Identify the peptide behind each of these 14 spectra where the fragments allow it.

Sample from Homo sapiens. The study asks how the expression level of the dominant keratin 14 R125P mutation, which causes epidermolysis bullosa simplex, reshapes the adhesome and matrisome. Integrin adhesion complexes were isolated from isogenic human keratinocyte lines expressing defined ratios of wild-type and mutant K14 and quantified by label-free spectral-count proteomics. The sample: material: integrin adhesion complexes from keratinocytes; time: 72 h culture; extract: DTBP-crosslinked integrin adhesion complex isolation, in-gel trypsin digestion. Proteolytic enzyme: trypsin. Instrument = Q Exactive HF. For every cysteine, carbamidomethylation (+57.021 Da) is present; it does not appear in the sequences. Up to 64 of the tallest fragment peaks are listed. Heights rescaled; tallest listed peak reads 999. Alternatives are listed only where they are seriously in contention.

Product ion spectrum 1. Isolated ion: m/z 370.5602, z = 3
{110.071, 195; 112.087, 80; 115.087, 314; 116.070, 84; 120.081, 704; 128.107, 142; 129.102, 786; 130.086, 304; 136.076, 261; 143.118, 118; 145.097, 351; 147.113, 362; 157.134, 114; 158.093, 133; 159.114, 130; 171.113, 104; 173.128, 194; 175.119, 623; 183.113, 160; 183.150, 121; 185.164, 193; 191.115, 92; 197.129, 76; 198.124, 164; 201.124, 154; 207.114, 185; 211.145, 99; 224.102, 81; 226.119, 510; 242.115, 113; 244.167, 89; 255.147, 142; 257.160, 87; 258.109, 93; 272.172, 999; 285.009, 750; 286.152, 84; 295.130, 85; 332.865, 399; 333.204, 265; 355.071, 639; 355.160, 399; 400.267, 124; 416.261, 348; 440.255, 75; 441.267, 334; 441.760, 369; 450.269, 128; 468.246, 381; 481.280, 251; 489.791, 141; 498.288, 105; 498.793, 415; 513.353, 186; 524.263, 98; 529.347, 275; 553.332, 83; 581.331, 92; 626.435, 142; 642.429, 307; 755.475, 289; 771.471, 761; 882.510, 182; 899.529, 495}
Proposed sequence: no reliable match

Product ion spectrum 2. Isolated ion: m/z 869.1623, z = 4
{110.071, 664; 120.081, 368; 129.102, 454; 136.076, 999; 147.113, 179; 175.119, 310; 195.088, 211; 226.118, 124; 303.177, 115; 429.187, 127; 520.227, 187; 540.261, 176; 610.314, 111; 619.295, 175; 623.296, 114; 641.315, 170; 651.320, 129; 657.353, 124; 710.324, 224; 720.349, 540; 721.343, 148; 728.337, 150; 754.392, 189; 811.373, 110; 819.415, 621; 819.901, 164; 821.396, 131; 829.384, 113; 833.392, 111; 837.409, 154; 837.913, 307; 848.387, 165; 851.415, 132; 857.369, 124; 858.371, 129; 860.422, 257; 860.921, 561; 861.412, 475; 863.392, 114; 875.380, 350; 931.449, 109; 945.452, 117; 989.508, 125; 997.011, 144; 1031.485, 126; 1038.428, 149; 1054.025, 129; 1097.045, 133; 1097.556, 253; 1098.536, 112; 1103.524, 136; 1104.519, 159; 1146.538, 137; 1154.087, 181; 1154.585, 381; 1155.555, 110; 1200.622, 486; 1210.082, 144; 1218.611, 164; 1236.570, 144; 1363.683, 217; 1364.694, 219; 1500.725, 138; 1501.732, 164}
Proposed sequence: HGMTLTSM[Oxidation]YQNSNIQIHHYPNGIVTVNCAR via the M+1 peak
Conf.: speculative
Other candidates: HGMTLTSM[Oxidation]YQNSNIQ[Deamidated]IHHYPNGIVTVNCAR, speculative; HGMTLTSM[Oxidation]YQNSN[Deamidated]IQIHHYPNGIVTVNCAR, speculative
Assignments, taking the likeliest candidate:
mz,ion
110.071,imm H
136.076,imm Y
175.119,y1
195.088,b2
429.187,b8-H2O(2+)
520.227,y4
540.261,b5
619.295,y5
623.296,b6-H2O
641.315,b6
710.324,b7-H2O
720.349,y6
728.337,b7
811.373,b8-CH4SO
819.415,y7
857.369,b8-H2O
858.371,b8-H2O iso1
875.380,b8
931.449,y16-NH3(2+)
989.508,y9
1038.428,b9
1097.045,y19(2+)
1097.556,y19(2+) iso1
1154.087,y20(2+)
1154.585,y20(2+) iso1
1200.622,y11
1363.683,y12
1364.694,y12 iso1
1500.725,y13
1501.732,y13 iso1

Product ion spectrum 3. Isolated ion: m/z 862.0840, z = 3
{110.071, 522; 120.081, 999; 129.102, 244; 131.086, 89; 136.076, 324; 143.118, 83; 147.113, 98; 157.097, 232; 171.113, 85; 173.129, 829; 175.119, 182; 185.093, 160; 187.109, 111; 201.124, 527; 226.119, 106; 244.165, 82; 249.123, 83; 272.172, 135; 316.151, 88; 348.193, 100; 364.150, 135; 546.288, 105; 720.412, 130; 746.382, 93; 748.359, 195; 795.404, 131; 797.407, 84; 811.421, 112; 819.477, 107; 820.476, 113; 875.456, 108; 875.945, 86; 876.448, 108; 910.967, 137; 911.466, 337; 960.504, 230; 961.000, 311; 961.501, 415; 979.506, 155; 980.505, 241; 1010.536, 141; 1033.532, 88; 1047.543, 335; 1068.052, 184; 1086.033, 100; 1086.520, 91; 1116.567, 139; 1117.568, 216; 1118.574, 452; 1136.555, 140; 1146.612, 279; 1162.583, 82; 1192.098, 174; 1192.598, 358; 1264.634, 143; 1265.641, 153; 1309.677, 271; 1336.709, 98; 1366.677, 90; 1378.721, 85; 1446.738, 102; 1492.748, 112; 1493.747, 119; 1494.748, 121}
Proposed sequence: SPQTYM[Dioxidation]DGLLHYVSVISDNSGLR
Conf.: tentative
Assignments:
mz,ion
110.071,imm H
136.076,imm Y
157.097,a2
175.119,y1
185.093,b2
316.151,internal ISD
748.359,y7
960.504,y9
1047.543,y10
1086.033,y19(2+)
1136.555,y20(2+)
1146.612,y11
1309.677,y12
1446.738,y13

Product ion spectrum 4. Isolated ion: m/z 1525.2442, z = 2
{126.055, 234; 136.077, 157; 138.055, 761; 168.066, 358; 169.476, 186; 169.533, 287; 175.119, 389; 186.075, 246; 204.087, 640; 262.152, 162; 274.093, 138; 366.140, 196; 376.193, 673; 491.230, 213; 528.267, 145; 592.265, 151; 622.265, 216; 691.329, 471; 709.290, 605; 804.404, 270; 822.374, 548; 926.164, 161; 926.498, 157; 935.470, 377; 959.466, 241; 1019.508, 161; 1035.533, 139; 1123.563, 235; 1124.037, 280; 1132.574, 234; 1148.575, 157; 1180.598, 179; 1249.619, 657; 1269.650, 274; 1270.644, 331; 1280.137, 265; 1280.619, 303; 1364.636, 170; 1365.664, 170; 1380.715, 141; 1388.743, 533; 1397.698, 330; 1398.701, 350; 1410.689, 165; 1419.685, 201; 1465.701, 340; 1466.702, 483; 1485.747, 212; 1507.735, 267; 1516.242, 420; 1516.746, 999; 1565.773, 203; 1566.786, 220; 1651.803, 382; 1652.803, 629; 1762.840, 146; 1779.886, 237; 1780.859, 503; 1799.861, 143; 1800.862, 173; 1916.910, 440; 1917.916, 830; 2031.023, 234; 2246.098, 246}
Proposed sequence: VLYDAEISQIHQ[Deamidated]SVTDTNVILSMDNSR
Conf.: good
Theoretical neutral mass: 3048.4710 Da; Error: +0.9 ppm; Bonds covered: 19 of 26; Protein match: Keratin, type II cytoskeletal 2 epidermal (KRT2, P35908); Residues: 315-341
Assignments:
mz,ion
136.077,imm Y
175.119,y1
262.152,y2
376.193,y3
491.230,y4
622.265,y5
691.329,b6
709.290,y6
804.404,b7
822.374,y7
935.470,y8
959.466,y17(2+)
1019.508,b9
1132.574,b10
1148.575,y10
1249.619,y11
1269.650,b11
1270.644,b11 iso1
1280.137,b23(2+)
1364.636,y12
1398.701,b12
1465.701,y13
1466.702,y26-H2O(2+)
1485.747,b13
1516.242,p-H2O(2+)
1516.746,p-NH3(2+)
1566.786,b14-H2O
1651.803,y15
1652.803,y15 iso1
1762.840,y16-H2O
1780.859,y16
1800.862,b16
1917.916,y17
2246.098,y20

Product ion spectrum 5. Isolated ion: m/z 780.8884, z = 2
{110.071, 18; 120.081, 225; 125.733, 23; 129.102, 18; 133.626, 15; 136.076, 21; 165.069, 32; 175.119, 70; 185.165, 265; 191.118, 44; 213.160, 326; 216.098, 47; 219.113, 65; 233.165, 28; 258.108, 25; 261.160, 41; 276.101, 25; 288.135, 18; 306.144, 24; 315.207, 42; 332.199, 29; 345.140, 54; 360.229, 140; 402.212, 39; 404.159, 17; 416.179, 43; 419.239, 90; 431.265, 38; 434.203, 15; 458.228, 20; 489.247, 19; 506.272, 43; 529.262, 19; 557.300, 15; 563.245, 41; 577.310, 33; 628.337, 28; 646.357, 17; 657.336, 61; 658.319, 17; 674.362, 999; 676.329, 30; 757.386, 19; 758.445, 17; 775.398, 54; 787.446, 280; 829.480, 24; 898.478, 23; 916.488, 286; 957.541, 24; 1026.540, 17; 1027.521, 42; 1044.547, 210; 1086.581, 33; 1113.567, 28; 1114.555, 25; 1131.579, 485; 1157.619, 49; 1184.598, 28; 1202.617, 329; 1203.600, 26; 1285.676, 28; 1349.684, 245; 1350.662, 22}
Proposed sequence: M[Oxidation]QQAEQALQ[Deamidated]DILR
Conf.: fair
Assignments:
mz,ion
175.119,y1
276.101,b2
404.159,b3
628.337,y5-NH3
758.445,y6
829.480,y7
957.541,y8
1086.581,y9
1157.619,y10
1285.676,y11

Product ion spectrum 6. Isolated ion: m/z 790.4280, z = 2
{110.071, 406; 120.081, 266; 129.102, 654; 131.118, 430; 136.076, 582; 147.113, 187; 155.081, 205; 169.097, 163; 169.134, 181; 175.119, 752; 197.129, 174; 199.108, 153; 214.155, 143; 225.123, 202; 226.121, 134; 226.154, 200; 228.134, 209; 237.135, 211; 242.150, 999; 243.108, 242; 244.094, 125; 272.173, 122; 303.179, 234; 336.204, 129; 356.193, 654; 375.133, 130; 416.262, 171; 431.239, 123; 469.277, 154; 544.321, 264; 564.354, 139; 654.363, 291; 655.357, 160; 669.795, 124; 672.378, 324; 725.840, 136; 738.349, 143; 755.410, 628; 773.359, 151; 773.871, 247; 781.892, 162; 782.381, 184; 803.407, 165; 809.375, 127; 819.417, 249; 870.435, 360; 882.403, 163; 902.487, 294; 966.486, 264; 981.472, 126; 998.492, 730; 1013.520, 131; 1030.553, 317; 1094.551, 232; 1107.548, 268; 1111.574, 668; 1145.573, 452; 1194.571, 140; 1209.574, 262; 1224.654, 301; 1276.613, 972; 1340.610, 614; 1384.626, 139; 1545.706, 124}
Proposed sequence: INQLLQDTPVAS[Formyl]PR
Conf.: good
Theoretical neutral mass: 1578.8366 Da; Error: +3.1 ppm; Bonds covered: 9 of 13; Protein match: Laminin subunit alpha-3 (LAMA3, Q16787); Residues: 2952-2965
Assignments:
mz,ion
175.119,y1
228.134,b2
272.173,y2
356.193,b3
469.277,b4
564.354,b5-H2O
654.363,y6
755.410,y7
870.435,y8
981.472,y9-NH3
998.492,y9
1094.551,y10-NH3
1111.574,y10
1224.654,y11

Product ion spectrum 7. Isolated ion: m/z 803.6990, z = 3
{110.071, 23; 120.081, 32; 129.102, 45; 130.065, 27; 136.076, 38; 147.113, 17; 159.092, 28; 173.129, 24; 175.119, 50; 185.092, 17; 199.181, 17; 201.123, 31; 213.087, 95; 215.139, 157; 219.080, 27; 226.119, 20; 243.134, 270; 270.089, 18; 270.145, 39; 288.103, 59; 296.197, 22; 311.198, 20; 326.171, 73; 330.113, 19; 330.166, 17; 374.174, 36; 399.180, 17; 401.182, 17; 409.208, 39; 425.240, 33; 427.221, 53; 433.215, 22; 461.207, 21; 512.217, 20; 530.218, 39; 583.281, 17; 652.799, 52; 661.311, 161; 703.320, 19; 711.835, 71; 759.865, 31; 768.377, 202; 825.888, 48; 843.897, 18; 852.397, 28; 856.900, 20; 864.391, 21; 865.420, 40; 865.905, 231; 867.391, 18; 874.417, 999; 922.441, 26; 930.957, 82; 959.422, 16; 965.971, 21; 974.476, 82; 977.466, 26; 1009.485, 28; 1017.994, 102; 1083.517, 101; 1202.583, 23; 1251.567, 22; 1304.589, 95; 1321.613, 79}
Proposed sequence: [Formyl]-LNEHPSNNWSPQLSYFEYR
Conf.: speculative
Other candidates: LNEHPS[Formyl]NNWSPQLSYFEYR, speculative
Assignments, taking the likeliest candidate:
mz,ion
110.071,imm H
120.081,imm F
136.076,imm Y
159.092,imm W
175.119,y1
652.799,b11(2+)
843.897,y13-NH3(2+)
852.397,y13(2+)
864.391,y6
977.466,y7
1202.583,y9
1304.589,b11

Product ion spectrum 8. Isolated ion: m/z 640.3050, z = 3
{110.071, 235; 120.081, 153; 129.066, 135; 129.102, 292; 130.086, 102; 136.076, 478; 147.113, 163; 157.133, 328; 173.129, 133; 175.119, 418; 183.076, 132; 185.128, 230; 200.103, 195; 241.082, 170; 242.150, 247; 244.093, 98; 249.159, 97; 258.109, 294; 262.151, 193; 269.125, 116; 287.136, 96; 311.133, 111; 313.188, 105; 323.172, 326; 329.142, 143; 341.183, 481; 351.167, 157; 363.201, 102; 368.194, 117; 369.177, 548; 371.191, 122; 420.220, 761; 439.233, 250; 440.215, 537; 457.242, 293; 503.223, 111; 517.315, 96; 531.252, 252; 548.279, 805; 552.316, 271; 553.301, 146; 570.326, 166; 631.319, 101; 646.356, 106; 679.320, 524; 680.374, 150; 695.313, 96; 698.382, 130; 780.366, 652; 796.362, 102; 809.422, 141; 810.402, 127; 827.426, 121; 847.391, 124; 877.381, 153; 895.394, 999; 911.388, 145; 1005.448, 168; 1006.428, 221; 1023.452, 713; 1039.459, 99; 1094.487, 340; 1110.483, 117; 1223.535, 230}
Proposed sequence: QGTVALQE[Dehydrated]AQDTM[Oxidation]QGTSR
Conf.: fair
Assignments:
mz,ion
175.119,y1
262.151,y2
269.125,b3-H2O
287.136,b3
311.133,internal QE[Dehydrated]A
313.188,internal ALQ
363.201,y3
368.194,b4-H2O
369.177,b4-NH3
420.220,y4
439.233,b5-H2O
440.215,b5-NH3
457.242,b5
531.252,y5-NH3
548.279,y5
552.316,b6-H2O
553.301,b6-NH3
570.326,b6
631.319,y6-CH4SO
680.374,b7-H2O
695.313,y6
698.382,b7
796.362,y7
809.422,b8
847.391,y8-CH4SO
911.388,y8
1039.459,y9
1110.483,y10

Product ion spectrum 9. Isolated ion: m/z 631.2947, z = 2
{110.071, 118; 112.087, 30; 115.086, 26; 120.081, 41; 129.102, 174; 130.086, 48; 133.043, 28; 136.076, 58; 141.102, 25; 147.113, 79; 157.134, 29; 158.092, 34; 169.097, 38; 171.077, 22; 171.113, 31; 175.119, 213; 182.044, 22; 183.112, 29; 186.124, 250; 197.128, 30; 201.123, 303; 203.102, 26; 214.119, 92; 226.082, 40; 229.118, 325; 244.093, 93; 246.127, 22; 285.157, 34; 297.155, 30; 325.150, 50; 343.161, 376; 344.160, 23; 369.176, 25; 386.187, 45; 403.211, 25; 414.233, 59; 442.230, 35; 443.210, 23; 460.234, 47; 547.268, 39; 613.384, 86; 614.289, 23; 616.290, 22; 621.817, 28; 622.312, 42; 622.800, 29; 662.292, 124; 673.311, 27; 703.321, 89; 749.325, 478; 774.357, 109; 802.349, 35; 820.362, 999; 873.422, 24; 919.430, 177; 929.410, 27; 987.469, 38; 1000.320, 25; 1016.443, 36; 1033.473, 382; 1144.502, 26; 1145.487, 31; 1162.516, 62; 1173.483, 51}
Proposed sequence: VENVASS[Formyl]SGPMR
Conf.: fair
Assignments:
mz,ion
112.087,imm R-NH3
158.092,y1-NH3
171.113,internal VA
175.119,y1
186.124,internal NV-CO
201.123,a2
214.119,internal NV
226.082,internal EN-H2O
229.118,b2
244.093,internal EN
285.157,internal NVA
325.150,b3-H2O
343.161,b3
386.187,y3-NH3
403.211,y3
414.233,a4
442.230,b4
443.210,y4-NH3
460.234,y4
547.268,y5
662.292,y6
749.325,y7
820.362,y8
919.430,y9
1016.443,y10-NH3
1033.473,y10
1144.502,y11-H2O
1145.487,y11-NH3
1162.516,y11

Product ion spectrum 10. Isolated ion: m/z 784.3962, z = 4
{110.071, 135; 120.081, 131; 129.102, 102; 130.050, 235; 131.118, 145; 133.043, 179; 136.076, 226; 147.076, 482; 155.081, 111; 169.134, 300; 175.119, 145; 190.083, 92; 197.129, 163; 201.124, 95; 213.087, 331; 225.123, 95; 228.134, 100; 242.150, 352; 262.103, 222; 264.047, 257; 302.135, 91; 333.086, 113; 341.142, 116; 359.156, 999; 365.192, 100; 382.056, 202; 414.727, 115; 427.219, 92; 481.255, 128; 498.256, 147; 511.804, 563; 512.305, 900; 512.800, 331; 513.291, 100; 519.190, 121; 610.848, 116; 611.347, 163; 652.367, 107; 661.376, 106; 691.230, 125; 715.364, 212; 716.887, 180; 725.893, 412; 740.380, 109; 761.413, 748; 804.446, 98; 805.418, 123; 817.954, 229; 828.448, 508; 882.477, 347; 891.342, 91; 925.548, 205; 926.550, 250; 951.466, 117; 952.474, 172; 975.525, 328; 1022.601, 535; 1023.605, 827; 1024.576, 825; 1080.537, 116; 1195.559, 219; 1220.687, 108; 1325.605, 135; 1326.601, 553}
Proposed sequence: NIHVNHIPVPVTEALEVQGPVSLN[Deamidated]GCPDQ
Conf.: good
Theoretical neutral mass: 3133.5502 Da; Error: +1.7 ppm; Bonds covered: 16 of 28; Protein match: Laminin subunit alpha-3 (LAMA3, Q16787); Residues: 3305-3333
Assignments:
mz,ion
110.071,imm H
130.050,y1-NH3
133.043,imm C(cam)
147.076,y1
155.081,internal GP
169.134,internal PV-CO
197.129,internal PV
201.124,internal VT
213.087,internal PD
228.134,b2
262.103,y2
302.135,internal TEA
333.086,internal N[Deamidated]GC
341.142,y3-H2O
359.156,y3
365.192,b3
414.727,b7(2+)
427.219,internal PVTE
498.256,internal PVTEA
519.190,y4
610.848,b11(2+)
611.347,b11(2+) iso1
652.367,b12-H2O(2+)
661.376,b12(2+)
691.230,y6
715.364,b6
716.887,b13-H2O(2+)
725.893,b13(2+)
761.413,b14(2+)
817.954,b15(2+)
828.448,b7
882.477,b16(2+)
1024.576,b9
1220.687,b11

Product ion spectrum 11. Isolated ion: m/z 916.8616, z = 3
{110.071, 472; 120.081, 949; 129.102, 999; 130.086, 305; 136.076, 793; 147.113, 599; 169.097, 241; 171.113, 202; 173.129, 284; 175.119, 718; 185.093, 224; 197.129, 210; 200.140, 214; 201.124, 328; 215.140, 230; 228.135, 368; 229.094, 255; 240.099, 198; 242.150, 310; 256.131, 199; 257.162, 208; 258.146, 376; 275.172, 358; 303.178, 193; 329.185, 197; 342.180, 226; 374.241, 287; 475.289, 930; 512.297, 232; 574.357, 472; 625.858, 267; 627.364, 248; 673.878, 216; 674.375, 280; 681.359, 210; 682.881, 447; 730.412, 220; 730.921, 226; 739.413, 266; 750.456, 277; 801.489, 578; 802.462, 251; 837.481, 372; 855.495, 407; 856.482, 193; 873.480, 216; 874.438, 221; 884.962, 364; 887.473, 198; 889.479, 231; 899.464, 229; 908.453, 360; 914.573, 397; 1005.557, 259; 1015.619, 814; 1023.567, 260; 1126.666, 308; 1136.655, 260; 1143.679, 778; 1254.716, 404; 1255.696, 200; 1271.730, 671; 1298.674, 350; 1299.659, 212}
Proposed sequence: [Acetyl]-KLKQEVSPALNNLQQTLNIVTVQK
Conf.: good
Theoretical neutral mass: 2747.5545 Da; Error: +3.1 ppm; Bonds covered: 16 of 23; Protein match: Laminin subunit alpha-3 (LAMA3, Q16787); Residues: 2236-2259
Assignments:
mz,ion
129.102,y1-H2O
130.086,y1-NH3
147.113,y1
169.097,internal PA
171.113,b1
173.129,internal VT-CO
185.093,internal SP
197.129,internal TL-H2O
200.140,internal LN-CO
201.124,internal VT
215.140,internal TL
228.135,internal LN
229.094,internal NN
242.150,internal LQ
256.131,internal SPA
257.162,y2-H2O
258.146,y2-NH3
275.172,y2
329.185,internal TLN
342.180,internal LNN
374.241,y3
475.289,y4
512.297,b9(2+)
574.357,y5
625.858,b11(2+)
627.364,y11-H2O(2+)
673.878,b12-H2O(2+)
674.375,b12-NH3(2+)
682.881,b12(2+)
730.412,b13-H2O(2+)
730.921,b13-NH3(2+)
739.413,b13(2+)
750.456,b6-H2O
801.489,y7
837.481,b7-H2O
855.495,b7
914.573,y8
1015.619,y9
1126.666,y10-NH3
1136.655,b10
1143.679,y10
1254.716,y11-NH3
1271.730,y11

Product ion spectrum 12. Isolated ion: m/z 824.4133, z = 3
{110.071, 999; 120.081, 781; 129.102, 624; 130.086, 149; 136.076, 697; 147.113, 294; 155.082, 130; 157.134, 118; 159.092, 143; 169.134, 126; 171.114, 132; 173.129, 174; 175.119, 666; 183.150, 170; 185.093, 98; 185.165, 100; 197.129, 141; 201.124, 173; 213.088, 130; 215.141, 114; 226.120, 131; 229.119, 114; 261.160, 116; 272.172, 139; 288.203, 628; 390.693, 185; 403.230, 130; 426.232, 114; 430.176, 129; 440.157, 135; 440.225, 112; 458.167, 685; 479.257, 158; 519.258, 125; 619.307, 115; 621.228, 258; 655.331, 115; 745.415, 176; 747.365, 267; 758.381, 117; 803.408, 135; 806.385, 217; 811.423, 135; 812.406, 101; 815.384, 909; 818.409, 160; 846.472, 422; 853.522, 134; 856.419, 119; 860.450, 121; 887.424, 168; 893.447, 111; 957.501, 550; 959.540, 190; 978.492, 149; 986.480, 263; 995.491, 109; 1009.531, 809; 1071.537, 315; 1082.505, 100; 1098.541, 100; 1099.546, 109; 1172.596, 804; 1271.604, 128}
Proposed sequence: unassigned

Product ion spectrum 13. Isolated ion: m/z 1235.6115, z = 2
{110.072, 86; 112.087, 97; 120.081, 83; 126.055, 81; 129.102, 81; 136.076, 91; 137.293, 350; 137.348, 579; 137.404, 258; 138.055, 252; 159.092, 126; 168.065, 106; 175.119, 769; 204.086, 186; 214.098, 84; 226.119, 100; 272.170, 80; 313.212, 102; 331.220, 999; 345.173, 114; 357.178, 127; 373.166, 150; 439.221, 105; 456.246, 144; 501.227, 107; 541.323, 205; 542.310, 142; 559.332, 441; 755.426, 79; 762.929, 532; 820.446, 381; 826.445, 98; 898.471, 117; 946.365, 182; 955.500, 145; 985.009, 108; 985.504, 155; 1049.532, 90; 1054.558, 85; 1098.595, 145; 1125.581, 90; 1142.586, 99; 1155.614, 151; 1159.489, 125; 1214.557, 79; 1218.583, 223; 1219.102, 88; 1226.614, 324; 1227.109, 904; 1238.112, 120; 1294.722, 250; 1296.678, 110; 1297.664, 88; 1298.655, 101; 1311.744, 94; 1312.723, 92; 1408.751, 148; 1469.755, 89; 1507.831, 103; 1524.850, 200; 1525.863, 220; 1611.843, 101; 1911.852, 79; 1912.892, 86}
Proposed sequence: WWQSQN[Deamidated]DVNPVSLQLDLDRR
Conf.: good
Theoretical neutral mass: 2469.2037 Da; Error: +1.9 ppm; Bonds covered: 9 of 19; Protein match: Laminin subunit beta-3 (LAMB3, Q13751); Residues: 94-113
Assignments:
mz,ion
112.087,imm R-NH3
159.092,imm W
175.119,y1
313.212,y2-H2O
331.220,y2
345.173,a2
357.178,internal QLD
373.166,b2
501.227,b3
541.323,y4-H2O
542.310,y4-NH3
559.332,y4
762.929,y13(2+)
820.446,y14(2+)
898.471,y7-NH3
946.365,b7
985.504,y17(2+)
1049.532,y18(2+)
1098.595,y9-NH3
1142.586,y19(2+)
1159.489,b9
1226.614,p-H2O(2+)
1227.109,p-NH3(2+)
1294.722,y11-NH3
1311.744,y11
1408.751,y12-NH3
1507.831,y13-NH3
1524.850,y13
1525.863,y13 iso1

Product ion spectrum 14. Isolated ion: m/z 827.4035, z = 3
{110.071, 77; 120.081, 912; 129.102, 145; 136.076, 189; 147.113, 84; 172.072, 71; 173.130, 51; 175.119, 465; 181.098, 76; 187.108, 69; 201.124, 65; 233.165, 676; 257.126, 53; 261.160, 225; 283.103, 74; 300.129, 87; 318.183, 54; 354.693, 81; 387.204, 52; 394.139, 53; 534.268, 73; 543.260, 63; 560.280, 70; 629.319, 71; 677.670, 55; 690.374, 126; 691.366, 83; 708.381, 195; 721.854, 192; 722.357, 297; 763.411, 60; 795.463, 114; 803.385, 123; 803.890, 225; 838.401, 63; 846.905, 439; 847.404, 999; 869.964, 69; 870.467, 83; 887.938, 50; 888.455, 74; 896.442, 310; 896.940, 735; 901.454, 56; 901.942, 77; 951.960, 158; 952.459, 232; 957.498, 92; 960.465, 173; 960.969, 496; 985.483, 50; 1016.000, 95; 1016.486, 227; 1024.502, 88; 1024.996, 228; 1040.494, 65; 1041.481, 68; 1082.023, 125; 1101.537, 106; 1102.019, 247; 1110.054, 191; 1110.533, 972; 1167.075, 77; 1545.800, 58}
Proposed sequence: FLGNQQ[Deamidated]VSYGQSLSFDYRVDR
Conf.: tentative
Other candidates: FLGNQQVSYGQSLSFDYRVDR via the M+1 peak, speculative; FLGN[Deamidated]QQVSYGQSLSFDYRVDR, speculative; FLGNQ[Deamidated]QVSYGQSLSFDYRVDR, speculative
Protein match: Laminin subunit gamma-2 (LAMC2, Q13753); Residues: 257-277
Assignments, taking the likeliest candidate:
mz,ion
120.081,imm F
136.076,imm Y
172.072,internal GN
173.130,internal SL-CO
175.119,y1
187.108,internal VS
201.124,internal SL
233.165,a2
261.160,b2
300.129,internal GNQ
318.183,b3
354.693,y5(2+)
534.268,internal DYRV
543.260,b5-NH3
560.280,b5
629.319,y10(2+)
690.374,y5-H2O
691.366,y5-NH3
708.381,y5
721.854,y12(2+)
722.357,y12(2+) iso1
803.385,y13(2+)
803.890,y13(2+) iso1
838.401,y14-NH3(2+)
846.905,y14(2+)
887.938,y15-NH3(2+)
896.442,y15(2+)
951.960,y16-H2O(2+)
952.459,y7-H2O
960.969,y16(2+)
1016.000,y17-H2O(2+)
1016.486,y17-NH3(2+)
1024.996,y17(2+)
1040.494,y8-NH3
1082.023,y18(2+)
1102.019,y19-NH3(2+)
1110.533,y19(2+)
1167.075,y20(2+)